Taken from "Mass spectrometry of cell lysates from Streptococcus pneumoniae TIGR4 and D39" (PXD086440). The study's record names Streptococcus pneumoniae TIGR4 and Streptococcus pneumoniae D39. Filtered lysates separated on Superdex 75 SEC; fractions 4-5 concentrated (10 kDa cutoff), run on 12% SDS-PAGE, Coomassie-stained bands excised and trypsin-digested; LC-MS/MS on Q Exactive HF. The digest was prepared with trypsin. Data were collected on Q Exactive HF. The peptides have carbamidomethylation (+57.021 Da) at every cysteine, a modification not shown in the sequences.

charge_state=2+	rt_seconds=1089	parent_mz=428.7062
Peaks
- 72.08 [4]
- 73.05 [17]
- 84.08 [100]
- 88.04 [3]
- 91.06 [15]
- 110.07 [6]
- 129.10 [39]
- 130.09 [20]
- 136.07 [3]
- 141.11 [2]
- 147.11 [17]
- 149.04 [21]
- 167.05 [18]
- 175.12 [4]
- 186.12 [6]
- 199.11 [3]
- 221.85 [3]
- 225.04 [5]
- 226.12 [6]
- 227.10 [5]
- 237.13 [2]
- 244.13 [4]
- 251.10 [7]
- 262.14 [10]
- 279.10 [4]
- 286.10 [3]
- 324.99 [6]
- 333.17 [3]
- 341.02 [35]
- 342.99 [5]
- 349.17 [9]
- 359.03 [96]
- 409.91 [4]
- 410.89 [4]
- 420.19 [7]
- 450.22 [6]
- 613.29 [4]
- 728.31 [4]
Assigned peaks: 84.08 imm(K-NH3); 88.04 imm(D); 129.10 y1-H2O+; 136.07 imm(Y); 147.11 y1+; 226.12 b2-H2O+; 227.10 b2-NH3+; 244.13 b2+; 262.14 y2+; 349.17 y3+; 420.19 p-NH3++; 450.22 y4+; 728.31 y6+
Potential peptides:
  KDYTSDK | highly likely, 90%
Mods: none | Chemical formula: C36H57N9O15 | Mass error: +0.5 ppm | Share of listed intensity explained: 42% | Bond coverage: 6 of 6 | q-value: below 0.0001 | Neutral mass: 855.398 Da | Residues the ladder does not order: none